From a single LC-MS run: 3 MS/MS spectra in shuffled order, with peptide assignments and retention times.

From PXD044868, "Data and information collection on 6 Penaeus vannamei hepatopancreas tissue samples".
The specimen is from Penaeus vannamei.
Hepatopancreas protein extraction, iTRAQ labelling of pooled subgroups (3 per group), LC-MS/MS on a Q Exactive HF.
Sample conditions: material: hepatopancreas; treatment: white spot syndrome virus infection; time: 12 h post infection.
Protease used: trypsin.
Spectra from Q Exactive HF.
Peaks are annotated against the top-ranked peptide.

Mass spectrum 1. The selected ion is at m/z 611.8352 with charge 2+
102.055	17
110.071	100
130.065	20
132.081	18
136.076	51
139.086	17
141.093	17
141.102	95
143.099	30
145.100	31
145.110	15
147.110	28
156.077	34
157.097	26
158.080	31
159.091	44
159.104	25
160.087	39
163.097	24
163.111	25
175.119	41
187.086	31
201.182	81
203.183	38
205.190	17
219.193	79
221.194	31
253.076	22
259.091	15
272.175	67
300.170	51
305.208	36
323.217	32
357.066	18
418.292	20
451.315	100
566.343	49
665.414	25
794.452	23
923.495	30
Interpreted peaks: 451.315 (y1+ +K[+304.2054]) | 566.343 (y2+ +D) | 665.414 (y3+ +V) | 794.452 (y4+ +E) | 923.495 (y5+ +E) | 300.170 (b2+ +LW) | 272.175 (a2+) | 102.055 (imm(E)) | 159.091 (imm(W))
Top candidate: LWEEVDK[+304.2054] - 0.99
tR = 32.8 min

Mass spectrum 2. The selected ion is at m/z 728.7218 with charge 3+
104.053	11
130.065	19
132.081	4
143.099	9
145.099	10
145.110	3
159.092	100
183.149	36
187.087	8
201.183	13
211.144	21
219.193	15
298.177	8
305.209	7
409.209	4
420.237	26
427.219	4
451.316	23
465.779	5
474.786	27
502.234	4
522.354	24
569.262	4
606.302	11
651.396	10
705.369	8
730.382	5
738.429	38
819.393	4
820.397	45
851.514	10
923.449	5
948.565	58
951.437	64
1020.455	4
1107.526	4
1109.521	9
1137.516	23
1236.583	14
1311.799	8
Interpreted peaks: 451.316 (y1+ +K[+304.2054]) | 522.354 (y2+ +A) | 651.396 (y3+ +E) | 738.429 (y4+ +S) | 851.514 (y5+ +L) | 948.565 (y6+ +P) | 474.786 (y6++) | 420.237 (b1+ +[+304.2054]-N[+0.9840]) | 606.302 (b3+ +GE) | 705.369 (b4+ +V) | 820.397 (b5+ +D) | 951.437 (b6+ +M) | 1137.516 (b7+ +W) | 1236.583 (b8+ +V) | 465.779 (y6-H2O++) | 1109.521 (a7+) | 183.149 (int. PL-CO) | 211.144 (int. PL) | 298.177 (int. PLS) | 427.219 (int. PLSE) | 104.053 (imm(M)) | 159.092 (imm(W)) | 305.209 (intact tag)
Top candidate: [+304.2054]-N[+0.9840]GEVDMWVPLSEAK[+304.2054] - 0.99
tR = 49.5 min

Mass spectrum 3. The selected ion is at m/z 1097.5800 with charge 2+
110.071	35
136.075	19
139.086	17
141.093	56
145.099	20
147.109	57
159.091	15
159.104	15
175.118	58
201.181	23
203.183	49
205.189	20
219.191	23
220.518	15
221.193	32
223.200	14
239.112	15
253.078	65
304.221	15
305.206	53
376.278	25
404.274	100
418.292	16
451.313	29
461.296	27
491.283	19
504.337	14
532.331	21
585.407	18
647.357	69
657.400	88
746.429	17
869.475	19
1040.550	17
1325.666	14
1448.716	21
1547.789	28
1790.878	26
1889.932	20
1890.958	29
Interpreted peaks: 175.118 (y1+ +R) | 657.400 (y6+) | 869.475 (y8+ +PD) | 1040.550 (y10+ +GN) | 1448.716 (y14+) | 1547.789 (y15+ +V) | 1790.878 (y18+ +GAD) | 404.274 (b1+ +[+304.2054]-V) | 461.296 (b2+ +G) | 532.331 (b3+ +A) | 647.357 (b4+ +D) | 746.429 (b5+ +V) | 1325.666 (b11+) | 376.278 (a1+) | 504.337 (a3+)
Top candidate: [+304.2054]-VGADVGGFFGNPDANLLAR - 0.99
tR = 53.6 min